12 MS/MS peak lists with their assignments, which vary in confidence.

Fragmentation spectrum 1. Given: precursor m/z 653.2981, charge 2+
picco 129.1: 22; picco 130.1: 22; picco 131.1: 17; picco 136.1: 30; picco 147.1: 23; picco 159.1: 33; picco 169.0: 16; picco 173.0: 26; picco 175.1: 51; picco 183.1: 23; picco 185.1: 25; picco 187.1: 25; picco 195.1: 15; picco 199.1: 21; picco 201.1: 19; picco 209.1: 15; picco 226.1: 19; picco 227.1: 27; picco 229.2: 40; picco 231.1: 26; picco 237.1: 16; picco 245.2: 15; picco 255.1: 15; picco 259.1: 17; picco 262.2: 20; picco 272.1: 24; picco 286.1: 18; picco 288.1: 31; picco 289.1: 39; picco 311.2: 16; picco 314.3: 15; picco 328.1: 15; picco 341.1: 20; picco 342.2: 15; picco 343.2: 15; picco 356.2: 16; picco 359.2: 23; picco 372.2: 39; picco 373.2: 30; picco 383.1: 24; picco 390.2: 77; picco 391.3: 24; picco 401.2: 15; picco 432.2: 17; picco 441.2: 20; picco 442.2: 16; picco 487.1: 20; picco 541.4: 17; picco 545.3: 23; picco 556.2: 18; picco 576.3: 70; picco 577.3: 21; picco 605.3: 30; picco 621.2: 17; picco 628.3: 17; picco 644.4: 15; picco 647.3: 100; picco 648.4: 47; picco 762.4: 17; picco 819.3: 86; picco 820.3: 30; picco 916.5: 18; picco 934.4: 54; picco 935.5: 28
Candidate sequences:
  (-nh3)-QFLDGDAWTNR, probability 99%
Identified fragments:
picco 129.1: 22 unassigned; picco 130.1: 22 unassigned; picco 131.1: 17 unassigned; picco 136.1: 30 unassigned; picco 147.1: 23 unassigned; picco 159.1: 33 imm. W; picco 169.0: 16 unassigned; picco 173.0: 26 unassigned; picco 175.1: 51 y1; picco 183.1: 23 unassigned; picco 185.1: 25 unassigned; picco 187.1: 25 unassigned; picco 195.1: 15 unassigned; picco 199.1: 21 unassigned; picco 201.1: 19 unassigned; picco 209.1: 15 unassigned; picco 226.1: 19 unassigned; picco 227.1: 27 unassigned; picco 229.2: 40 unassigned; picco 231.1: 26 a2; picco 237.1: 16 unassigned; picco 245.2: 15 unassigned; picco 255.1: 15 unassigned; picco 259.1: 17 b2; picco 262.2: 20 unassigned; picco 272.1: 24 y2-NH3; picco 286.1: 18 unassigned; picco 288.1: 31 unassigned; picco 289.1: 39 y2; picco 311.2: 16 unassigned; picco 314.3: 15 unassigned; picco 328.1: 15 unassigned; picco 341.1: 20 unassigned; picco 342.2: 15 unassigned; picco 343.2: 15 unassigned; picco 356.2: 16 unassigned; picco 359.2: 23 unassigned; picco 372.2: 39 b3; picco 373.2: 30 unassigned; picco 383.1: 24 unassigned; picco 390.2: 77 y3; picco 391.3: 24 y3 iso1; picco 401.2: 15 unassigned; picco 432.2: 17 unassigned; picco 441.2: 20 unassigned; picco 442.2: 16 unassigned; picco 487.1: 20 b4; picco 541.4: 17 unassigned; picco 545.3: 23 unassigned; picco 556.2: 18 unassigned; picco 576.3: 70 y4; picco 577.3: 21 y4 iso1; picco 605.3: 30 unassigned; picco 621.2: 17 unassigned; picco 628.3: 17 unassigned; picco 644.4: 15 precursor-H2O++; picco 647.3: 100 y5; picco 648.4: 47 y5 iso1; picco 762.4: 17 y6; picco 819.3: 86 y7; picco 820.3: 30 y7 iso1; picco 916.5: 18 b8; picco 934.4: 54 y8; picco 935.5: 28 y8 iso1

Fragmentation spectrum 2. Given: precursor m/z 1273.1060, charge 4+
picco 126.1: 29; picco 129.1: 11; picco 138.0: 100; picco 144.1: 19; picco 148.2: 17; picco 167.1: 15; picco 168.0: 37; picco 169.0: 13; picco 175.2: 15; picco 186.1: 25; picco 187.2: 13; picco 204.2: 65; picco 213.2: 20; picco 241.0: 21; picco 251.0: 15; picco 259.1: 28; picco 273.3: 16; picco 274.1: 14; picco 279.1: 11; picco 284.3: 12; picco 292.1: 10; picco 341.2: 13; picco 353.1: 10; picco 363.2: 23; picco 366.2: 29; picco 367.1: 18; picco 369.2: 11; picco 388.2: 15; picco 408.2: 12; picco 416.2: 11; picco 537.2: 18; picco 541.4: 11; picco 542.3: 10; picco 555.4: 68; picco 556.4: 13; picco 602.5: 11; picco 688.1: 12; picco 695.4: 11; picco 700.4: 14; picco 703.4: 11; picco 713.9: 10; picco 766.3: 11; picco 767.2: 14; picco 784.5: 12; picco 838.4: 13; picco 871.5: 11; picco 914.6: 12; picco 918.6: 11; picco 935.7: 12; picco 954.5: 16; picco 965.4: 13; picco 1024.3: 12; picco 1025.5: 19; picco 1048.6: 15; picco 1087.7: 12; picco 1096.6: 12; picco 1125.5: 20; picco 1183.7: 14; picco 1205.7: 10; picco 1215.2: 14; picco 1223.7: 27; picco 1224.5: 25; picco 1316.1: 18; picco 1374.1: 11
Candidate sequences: none found

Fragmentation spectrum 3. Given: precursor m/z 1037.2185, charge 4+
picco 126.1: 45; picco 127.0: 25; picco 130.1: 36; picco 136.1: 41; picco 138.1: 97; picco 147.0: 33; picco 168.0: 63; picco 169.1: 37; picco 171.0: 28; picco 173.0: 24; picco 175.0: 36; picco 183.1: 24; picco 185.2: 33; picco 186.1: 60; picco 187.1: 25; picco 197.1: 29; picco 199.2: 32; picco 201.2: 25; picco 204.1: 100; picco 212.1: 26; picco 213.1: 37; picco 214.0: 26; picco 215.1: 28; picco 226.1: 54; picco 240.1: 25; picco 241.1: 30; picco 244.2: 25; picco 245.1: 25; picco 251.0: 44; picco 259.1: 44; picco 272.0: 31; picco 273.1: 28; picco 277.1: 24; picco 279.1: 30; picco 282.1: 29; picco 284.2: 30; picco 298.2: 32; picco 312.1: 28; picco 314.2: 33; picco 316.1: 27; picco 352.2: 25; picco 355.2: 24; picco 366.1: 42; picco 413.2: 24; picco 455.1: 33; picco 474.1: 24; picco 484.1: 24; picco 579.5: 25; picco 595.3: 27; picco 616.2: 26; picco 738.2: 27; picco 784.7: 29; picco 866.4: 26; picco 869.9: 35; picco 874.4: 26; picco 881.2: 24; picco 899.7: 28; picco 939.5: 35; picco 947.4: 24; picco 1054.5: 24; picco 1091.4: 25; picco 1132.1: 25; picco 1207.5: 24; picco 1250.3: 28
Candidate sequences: no confident match

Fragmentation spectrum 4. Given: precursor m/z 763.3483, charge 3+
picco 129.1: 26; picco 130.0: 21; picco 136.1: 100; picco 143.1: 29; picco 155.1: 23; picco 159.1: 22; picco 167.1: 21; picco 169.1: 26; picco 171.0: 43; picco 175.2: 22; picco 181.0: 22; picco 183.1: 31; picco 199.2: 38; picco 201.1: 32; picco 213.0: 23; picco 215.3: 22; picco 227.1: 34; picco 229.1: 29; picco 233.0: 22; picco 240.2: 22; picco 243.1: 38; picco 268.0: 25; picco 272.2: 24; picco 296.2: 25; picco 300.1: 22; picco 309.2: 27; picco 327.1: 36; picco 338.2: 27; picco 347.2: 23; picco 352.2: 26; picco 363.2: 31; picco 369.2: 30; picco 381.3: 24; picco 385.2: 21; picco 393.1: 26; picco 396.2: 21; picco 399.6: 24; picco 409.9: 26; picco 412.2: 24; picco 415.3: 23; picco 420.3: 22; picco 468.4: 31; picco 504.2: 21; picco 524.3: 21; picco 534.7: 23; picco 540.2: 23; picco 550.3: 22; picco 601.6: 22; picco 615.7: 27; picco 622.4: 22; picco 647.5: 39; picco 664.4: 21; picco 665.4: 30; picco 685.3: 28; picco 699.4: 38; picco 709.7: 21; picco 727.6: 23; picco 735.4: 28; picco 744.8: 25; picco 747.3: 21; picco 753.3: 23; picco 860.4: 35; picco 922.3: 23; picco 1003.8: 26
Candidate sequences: unknown

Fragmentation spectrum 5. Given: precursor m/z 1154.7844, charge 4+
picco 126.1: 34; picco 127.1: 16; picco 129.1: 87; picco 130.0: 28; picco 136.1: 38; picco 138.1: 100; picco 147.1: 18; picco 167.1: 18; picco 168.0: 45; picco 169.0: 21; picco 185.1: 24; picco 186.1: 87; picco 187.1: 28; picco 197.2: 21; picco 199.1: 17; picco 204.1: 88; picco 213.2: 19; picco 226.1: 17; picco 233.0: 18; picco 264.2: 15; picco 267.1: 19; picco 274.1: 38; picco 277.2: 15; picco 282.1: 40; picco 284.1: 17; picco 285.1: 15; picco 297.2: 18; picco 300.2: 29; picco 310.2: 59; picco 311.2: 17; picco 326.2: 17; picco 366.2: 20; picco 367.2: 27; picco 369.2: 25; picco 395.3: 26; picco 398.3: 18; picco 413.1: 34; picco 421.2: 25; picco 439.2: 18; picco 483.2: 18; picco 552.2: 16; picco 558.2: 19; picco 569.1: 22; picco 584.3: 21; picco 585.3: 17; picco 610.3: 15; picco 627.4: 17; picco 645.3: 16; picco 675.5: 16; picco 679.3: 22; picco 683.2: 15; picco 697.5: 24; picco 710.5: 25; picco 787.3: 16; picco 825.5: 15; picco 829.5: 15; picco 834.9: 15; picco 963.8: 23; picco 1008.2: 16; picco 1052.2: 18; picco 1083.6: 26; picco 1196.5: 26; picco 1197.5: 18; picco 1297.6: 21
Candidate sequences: unidentified

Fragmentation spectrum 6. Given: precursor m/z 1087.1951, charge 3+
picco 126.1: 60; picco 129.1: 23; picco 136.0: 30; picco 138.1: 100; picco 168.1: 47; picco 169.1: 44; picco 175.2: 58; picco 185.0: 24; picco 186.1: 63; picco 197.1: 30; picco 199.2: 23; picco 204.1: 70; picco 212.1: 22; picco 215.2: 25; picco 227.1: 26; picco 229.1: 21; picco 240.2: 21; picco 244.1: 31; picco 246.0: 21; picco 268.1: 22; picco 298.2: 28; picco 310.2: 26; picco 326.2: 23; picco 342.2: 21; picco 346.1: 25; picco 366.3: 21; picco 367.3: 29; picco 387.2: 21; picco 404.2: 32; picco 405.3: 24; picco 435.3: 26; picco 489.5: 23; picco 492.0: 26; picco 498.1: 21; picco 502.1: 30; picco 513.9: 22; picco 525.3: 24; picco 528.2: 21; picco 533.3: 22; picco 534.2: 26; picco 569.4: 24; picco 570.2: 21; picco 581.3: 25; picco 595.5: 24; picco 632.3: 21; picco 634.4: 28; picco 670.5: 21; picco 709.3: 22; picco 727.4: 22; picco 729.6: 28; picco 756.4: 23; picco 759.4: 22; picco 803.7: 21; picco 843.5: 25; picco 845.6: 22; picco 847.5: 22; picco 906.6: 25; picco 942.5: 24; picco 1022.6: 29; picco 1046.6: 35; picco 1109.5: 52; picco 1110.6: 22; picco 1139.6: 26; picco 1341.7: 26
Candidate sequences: unidentified

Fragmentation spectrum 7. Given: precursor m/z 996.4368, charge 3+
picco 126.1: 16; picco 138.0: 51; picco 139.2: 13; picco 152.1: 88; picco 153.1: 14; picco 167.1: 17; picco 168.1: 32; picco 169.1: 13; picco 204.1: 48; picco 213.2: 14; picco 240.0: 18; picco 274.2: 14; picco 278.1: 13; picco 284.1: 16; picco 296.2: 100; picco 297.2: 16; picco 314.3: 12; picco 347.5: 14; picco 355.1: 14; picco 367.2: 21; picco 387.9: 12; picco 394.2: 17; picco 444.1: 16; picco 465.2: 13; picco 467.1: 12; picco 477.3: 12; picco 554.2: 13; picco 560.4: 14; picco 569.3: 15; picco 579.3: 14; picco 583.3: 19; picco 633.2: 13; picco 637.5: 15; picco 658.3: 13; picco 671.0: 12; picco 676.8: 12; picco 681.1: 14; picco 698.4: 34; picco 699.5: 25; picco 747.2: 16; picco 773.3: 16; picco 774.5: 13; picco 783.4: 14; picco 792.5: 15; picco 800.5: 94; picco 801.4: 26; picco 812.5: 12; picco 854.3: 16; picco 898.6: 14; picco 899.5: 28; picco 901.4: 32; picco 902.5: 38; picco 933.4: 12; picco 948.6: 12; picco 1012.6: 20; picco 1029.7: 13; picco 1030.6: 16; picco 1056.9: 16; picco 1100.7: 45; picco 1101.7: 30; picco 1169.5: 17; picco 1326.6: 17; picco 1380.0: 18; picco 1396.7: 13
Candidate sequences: no reliable match

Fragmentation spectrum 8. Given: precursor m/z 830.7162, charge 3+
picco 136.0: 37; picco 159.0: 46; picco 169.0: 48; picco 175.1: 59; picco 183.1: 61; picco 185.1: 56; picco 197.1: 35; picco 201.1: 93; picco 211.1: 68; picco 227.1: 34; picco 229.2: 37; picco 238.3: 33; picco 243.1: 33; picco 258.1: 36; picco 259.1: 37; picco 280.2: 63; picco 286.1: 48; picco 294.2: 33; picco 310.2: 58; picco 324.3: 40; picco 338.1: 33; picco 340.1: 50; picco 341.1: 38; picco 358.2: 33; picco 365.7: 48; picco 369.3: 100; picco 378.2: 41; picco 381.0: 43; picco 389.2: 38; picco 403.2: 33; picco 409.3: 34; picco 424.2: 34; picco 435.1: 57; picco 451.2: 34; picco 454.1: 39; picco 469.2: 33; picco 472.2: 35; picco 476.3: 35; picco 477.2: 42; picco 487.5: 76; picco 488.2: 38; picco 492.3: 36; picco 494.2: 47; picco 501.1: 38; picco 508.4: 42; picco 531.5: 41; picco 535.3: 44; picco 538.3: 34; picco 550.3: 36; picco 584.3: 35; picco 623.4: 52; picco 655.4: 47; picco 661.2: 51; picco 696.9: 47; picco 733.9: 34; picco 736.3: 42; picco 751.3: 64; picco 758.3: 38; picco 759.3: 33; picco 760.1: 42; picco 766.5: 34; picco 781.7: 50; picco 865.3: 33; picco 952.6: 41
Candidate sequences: none found

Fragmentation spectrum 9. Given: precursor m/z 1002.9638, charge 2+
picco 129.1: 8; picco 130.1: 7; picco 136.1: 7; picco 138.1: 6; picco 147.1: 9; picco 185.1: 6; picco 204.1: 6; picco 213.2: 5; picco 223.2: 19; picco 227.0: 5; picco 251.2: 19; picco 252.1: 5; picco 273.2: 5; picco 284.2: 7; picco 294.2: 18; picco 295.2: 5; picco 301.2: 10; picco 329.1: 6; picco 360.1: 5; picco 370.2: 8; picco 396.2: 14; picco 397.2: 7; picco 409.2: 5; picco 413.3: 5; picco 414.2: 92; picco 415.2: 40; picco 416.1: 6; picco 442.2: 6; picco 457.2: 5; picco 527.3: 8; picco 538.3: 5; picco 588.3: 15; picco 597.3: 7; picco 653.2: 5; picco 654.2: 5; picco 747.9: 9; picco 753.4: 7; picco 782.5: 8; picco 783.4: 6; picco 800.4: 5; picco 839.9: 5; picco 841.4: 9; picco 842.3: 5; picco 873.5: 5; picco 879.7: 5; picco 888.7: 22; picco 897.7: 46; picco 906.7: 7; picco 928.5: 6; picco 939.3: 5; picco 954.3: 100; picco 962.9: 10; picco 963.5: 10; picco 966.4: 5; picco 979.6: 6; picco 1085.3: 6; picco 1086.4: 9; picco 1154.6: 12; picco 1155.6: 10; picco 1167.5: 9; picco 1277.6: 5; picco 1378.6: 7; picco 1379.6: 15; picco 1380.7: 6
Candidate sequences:
  (ac)-QVDVIT(ph)IFGKEDEDFK, probability 80%
  QVDVIT(ph)IFGK(ac)EDEDFK, probability 5%
The site of the modification is ambiguous.
Identified fragments for the first candidate:
picco 129.1: 8 y1-H2O; picco 130.1: 7 unassigned; picco 136.1: 7 unassigned; picco 138.1: 6 unassigned; picco 147.1: 9 y1; picco 185.1: 6 unassigned; picco 204.1: 6 unassigned; picco 213.2: 5 unassigned; picco 223.2: 19 unassigned; picco 227.0: 5 unassigned; picco 251.2: 19 unassigned; picco 252.1: 5 unassigned; picco 273.2: 5 unassigned; picco 284.2: 7 unassigned; picco 294.2: 18 y2; picco 295.2: 5 unassigned; picco 301.2: 10 unassigned; picco 329.1: 6 unassigned; picco 360.1: 5 unassigned; picco 370.2: 8 unassigned; picco 396.2: 14 unassigned; picco 397.2: 7 unassigned; picco 409.2: 5 y3; picco 413.3: 5 unassigned; picco 414.2: 92 unassigned; picco 415.2: 40 unassigned; picco 416.1: 6 unassigned; picco 442.2: 6 unassigned; picco 457.2: 5 unassigned; picco 527.3: 8 unassigned; picco 538.3: 5 y4; picco 588.3: 15 unassigned; picco 597.3: 7 b5; picco 653.2: 5 y5; picco 654.2: 5 unassigned; picco 747.9: 9 unassigned; picco 753.4: 7 unassigned; picco 782.5: 8 y6; picco 783.4: 6 unassigned; picco 800.4: 5 unassigned; picco 839.9: 5 unassigned; picco 841.4: 9 unassigned; picco 842.3: 5 unassigned; picco 873.5: 5 b7-H2O; picco 879.7: 5 unassigned; picco 888.7: 22 unassigned; picco 897.7: 46 unassigned; picco 906.7: 7 unassigned; picco 928.5: 6 unassigned; picco 939.3: 5 unassigned; picco 954.3: 100 precursor-H3PO4++; picco 962.9: 10 unassigned; picco 963.5: 10 unassigned; picco 966.4: 5 unassigned; picco 979.6: 6 unassigned; picco 1085.3: 6 unassigned; picco 1086.4: 9 unassigned; picco 1154.6: 12 unassigned; picco 1155.6: 10 unassigned; picco 1167.5: 9 unassigned; picco 1277.6: 5 unassigned; picco 1378.6: 7 unassigned; picco 1379.6: 15 unassigned; picco 1380.7: 6 unassigned

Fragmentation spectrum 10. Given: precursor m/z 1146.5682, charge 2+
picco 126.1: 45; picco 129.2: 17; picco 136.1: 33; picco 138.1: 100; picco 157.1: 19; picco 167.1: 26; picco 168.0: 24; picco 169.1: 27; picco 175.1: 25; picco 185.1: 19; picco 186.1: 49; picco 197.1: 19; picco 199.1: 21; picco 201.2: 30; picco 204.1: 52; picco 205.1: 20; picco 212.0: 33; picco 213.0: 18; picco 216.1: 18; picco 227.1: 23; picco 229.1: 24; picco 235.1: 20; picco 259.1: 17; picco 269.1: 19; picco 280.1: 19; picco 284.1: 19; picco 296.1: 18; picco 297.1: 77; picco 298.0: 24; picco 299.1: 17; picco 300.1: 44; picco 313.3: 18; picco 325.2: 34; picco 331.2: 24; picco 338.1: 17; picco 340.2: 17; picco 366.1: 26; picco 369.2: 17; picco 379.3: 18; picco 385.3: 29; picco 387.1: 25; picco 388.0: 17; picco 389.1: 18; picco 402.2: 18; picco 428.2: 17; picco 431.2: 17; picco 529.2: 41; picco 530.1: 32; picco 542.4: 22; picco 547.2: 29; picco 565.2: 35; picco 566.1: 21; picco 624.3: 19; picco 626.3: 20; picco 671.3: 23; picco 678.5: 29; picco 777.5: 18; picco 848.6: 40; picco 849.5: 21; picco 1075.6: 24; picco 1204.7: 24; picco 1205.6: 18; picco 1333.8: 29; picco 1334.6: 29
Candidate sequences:
  (-nh3)-QGQYSPMAIEEQVAVIYAGVR, probability 99%
Identified fragments:
picco 126.1: 45 unassigned; picco 129.2: 17 unassigned; picco 136.1: 33 imm. Y; picco 138.1: 100 unassigned; picco 157.1: 19 y1-H2O; picco 167.1: 26 unassigned; picco 168.0: 24 unassigned; picco 169.1: 27 b2; picco 175.1: 25 y1; picco 185.1: 19 unassigned; picco 186.1: 49 unassigned; picco 197.1: 19 unassigned; picco 199.1: 21 unassigned; picco 201.2: 30 unassigned; picco 204.1: 52 unassigned; picco 205.1: 20 unassigned; picco 212.0: 33 unassigned; picco 213.0: 18 unassigned; picco 216.1: 18 unassigned; picco 227.1: 23 unassigned; picco 229.1: 24 unassigned; picco 235.1: 20 unassigned; picco 259.1: 17 unassigned; picco 269.1: 19 a3; picco 280.1: 19 b3-NH3; picco 284.1: 19 unassigned; picco 296.1: 18 unassigned; picco 297.1: 77 b3; picco 298.0: 24 unassigned; picco 299.1: 17 unassigned; picco 300.1: 44 unassigned; picco 313.3: 18 y3-H2O; picco 325.2: 34 unassigned; picco 331.2: 24 y3; picco 338.1: 17 unassigned; picco 340.2: 17 unassigned; picco 366.1: 26 unassigned; picco 369.2: 17 unassigned; picco 379.3: 18 unassigned; picco 385.3: 29 y4-NH3; picco 387.1: 25 unassigned; picco 388.0: 17 unassigned; picco 389.1: 18 unassigned; picco 402.2: 18 y4; picco 428.2: 17 unassigned; picco 431.2: 17 unassigned; picco 529.2: 41 b5-H2O; picco 530.1: 32 unassigned; picco 542.4: 22 unassigned; picco 547.2: 29 b5; picco 565.2: 35 y5; picco 566.1: 21 unassigned; picco 624.3: 19 unassigned; picco 626.3: 20 b6-H2O; picco 671.3: 23 unassigned; picco 678.5: 29 y6; picco 777.5: 18 y7; picco 848.6: 40 y8; picco 849.5: 21 y8 iso1; picco 1075.6: 24 y10; picco 1204.7: 24 y11; picco 1205.6: 18 y11 iso1; picco 1333.8: 29 y12; picco 1334.6: 29 y12 iso1

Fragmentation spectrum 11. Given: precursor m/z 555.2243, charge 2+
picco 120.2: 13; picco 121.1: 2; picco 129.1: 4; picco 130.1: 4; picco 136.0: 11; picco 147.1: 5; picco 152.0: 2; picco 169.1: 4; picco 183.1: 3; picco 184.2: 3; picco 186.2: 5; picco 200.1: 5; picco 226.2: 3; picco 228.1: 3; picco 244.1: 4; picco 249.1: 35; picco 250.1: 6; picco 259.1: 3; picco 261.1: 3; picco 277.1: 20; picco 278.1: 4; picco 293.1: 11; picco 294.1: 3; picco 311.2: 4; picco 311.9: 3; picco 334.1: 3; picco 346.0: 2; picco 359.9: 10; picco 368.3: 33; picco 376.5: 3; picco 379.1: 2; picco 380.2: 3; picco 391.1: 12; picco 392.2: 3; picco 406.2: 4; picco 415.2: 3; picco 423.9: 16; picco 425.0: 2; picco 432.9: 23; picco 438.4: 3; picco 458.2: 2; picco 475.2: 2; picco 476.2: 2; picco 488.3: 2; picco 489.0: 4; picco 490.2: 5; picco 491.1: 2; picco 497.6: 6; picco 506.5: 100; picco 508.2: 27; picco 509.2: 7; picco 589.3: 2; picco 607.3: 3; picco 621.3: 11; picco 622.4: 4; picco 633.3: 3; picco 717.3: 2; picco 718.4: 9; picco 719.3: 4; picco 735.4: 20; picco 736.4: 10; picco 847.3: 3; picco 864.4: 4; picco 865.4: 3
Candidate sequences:
  QFDDKT(ph)M(ox)K as its M+1 isotope, probability 99%
Identified fragments:
picco 120.2: 13 imm. F; picco 121.1: 2 unassigned; picco 129.1: 4 y1-H2O; picco 130.1: 4 unassigned; picco 136.0: 11 unassigned; picco 147.1: 5 y1; picco 152.0: 2 unassigned; picco 169.1: 4 unassigned; picco 183.1: 3 unassigned; picco 184.2: 3 unassigned; picco 186.2: 5 unassigned; picco 200.1: 5 unassigned; picco 226.2: 3 unassigned; picco 228.1: 3 unassigned; picco 244.1: 4 unassigned; picco 249.1: 35 unassigned; picco 250.1: 6 unassigned; picco 259.1: 3 b2-NH3; picco 261.1: 3 unassigned; picco 277.1: 20 y2-NH3; picco 278.1: 4 unassigned; picco 293.1: 11 y4-H2O++; picco 294.1: 3 unassigned; picco 311.2: 4 unassigned; picco 311.9: 3 unassigned; picco 334.1: 3 unassigned; picco 346.0: 2 unassigned; picco 359.9: 10 y5++; picco 368.3: 33 y6-H3PO4++; picco 376.5: 3 unassigned; picco 379.1: 2 unassigned; picco 380.2: 3 unassigned; picco 391.1: 12 b3; picco 392.2: 3 b3 iso1; picco 406.2: 4 unassigned; picco 415.2: 3 unassigned; picco 423.9: 16 unassigned; picco 425.0: 2 unassigned; picco 432.9: 23 b7-H3PO4++; picco 438.4: 3 unassigned; picco 458.2: 2 y3-NH3; picco 475.2: 2 y3; picco 476.2: 2 unassigned; picco 488.3: 2 b4-H2O; picco 489.0: 4 unassigned; picco 490.2: 5 unassigned; picco 491.1: 2 unassigned; picco 497.6: 6 unassigned; picco 506.5: 100 unassigned; picco 508.2: 27 unassigned; picco 509.2: 7 unassigned; picco 589.3: 2 unassigned; picco 607.3: 3 unassigned; picco 621.3: 11 unassigned; picco 622.4: 4 unassigned; picco 633.3: 3 unassigned; picco 717.3: 2 b6-H3PO4; picco 718.4: 9 y5; picco 719.3: 4 y5 iso1; picco 735.4: 20 y6-H3PO4; picco 736.4: 10 y6-H3PO4 iso1; picco 847.3: 3 unassigned; picco 864.4: 4 b7-H3PO4; picco 865.4: 3 unassigned

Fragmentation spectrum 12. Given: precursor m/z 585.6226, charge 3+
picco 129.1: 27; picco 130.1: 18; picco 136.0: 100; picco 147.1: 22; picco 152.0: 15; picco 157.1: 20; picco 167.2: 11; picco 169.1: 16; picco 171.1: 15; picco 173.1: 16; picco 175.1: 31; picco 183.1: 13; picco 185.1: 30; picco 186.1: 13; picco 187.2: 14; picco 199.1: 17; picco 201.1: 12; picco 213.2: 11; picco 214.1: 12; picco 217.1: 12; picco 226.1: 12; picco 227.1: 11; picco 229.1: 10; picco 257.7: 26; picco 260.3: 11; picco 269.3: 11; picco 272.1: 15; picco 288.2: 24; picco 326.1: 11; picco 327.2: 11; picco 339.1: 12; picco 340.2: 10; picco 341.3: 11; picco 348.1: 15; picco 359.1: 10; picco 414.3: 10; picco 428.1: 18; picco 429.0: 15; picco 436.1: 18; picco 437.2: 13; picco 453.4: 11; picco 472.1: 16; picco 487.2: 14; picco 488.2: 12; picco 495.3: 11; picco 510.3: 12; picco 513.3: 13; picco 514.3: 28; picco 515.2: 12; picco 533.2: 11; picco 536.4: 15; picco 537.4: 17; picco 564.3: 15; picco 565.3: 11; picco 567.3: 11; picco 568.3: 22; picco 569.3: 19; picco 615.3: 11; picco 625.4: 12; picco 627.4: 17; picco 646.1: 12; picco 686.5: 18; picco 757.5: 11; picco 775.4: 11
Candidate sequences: unassigned

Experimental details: Sample from Mus musculus. Instrument used: Orbitrap Fusion Lumos. Fragment tolerance: 0.5 m/z.